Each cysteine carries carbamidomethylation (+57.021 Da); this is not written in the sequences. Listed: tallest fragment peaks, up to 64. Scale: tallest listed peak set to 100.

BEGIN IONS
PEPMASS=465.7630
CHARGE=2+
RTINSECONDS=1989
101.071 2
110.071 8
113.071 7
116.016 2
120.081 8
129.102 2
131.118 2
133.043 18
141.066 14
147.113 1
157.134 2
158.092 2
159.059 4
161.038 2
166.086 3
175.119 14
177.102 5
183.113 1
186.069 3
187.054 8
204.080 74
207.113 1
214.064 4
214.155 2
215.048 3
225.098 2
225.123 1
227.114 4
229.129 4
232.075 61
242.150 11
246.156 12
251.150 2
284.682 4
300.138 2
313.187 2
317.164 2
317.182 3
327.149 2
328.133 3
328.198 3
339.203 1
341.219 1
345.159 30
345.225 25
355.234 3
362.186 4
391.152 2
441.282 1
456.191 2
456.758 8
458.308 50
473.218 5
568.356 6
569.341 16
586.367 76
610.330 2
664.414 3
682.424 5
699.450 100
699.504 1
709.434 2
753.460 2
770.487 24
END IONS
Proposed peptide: CALQIVAR
Probability correct: 99%
Close rivals: -
Mods: only the fixed ones; Elemental formula: C39H71N13O11S; Monoisotopic mass: 929.5117 Da; Precursor mass error: -0.2 ppm; Explained intensity: 83%; Bonds covered: 7 of 7; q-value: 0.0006; Neutral mass: 929.511 Da; Peptide ends: one end was not made by the enzyme; Stretches of unproven order: none
Assigned peaks: {"y6": 699.450, "y5": 586.367, "a2": 204.080, "b2": 232.075, "y4": 458.308, "b3": 345.159, "y3": 345.225, "y7": 770.487, "a1": 133.043, "y5-NH3": 569.341, "y1": 175.119, "y2": 246.156, "internal-LQ": 242.150, "prec-H2O++": 456.758, "b4": 473.218, "y6-NH3": 682.424, "y2-NH3": 229.129, "b2-H2O": 214.064, "internal-LQI": 355.234, "y3-NH3": 328.198, "a3": 317.164, "y7-NH3": 753.460, "Q immonium": 101.071, "internal-ALQ": 313.187, "b4-NH3": 456.191, "y1-NH3": 158.092, "internal-LQ-CO": 214.155, "b3-H2O": 327.149, "internal-QIV": 341.219, "y4-NH3": 441.282}

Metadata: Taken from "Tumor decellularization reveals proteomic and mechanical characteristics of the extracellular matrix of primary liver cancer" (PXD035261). The sample under study is from Homo sapiens. The study characterizes the extracellular matrix of primary liver cancers (hepatocellular carcinoma and cholangiocarcinoma) by decellularizing tumor and adjacent liver tissue and profiling the matrix proteome, alongside mechanical testing. Tumor and adjacent non-tumor matrix scaffolds from patients were analyzed by label-free proteomics, some with repeat injections. Digestion: trypsin. For these measurements the instrument was Orbitrap Fusion Lumos and fragmentation was done by HCD.